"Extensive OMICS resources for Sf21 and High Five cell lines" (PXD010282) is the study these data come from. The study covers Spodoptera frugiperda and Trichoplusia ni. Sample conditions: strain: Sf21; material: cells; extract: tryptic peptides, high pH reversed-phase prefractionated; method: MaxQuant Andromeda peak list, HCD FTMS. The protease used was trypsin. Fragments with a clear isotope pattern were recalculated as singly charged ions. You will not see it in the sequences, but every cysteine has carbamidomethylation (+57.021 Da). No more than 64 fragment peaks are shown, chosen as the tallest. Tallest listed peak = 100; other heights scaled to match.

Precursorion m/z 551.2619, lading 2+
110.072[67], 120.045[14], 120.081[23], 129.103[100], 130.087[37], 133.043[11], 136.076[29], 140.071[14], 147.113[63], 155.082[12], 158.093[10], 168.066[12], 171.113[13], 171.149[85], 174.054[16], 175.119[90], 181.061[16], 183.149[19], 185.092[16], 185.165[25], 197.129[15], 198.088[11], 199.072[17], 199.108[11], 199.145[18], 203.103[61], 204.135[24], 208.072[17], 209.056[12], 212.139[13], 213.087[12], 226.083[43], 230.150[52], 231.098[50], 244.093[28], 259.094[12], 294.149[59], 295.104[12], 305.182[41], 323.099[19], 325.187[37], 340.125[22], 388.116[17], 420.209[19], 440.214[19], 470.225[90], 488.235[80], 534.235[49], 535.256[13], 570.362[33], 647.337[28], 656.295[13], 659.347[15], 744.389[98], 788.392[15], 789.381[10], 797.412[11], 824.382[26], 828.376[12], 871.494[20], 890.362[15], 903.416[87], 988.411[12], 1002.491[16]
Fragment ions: y1 +K at 147.11, y2 +G at 204.14, y3 +T at 305.18, y4 +D at 420.21, y6 +LN at 647.34, y7 +P at 744.39, b2 +EN at 244.09, y1-H2O at 129.10, y1-NH3 at 130.09, b2-H2O at 226.08, b3-H2O at 340.13, internal-NPL at 325.19, internal-PLND at 440.21
Peptide call: ENNPLNDTGK (99%)
Modifications: none
Calculated mass: 1100.5098 Da
Precursor mass error: -0.5 ppm
Cleavages seen: 7 of 9
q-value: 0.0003
Precursor neutral mass: 1100.509 Da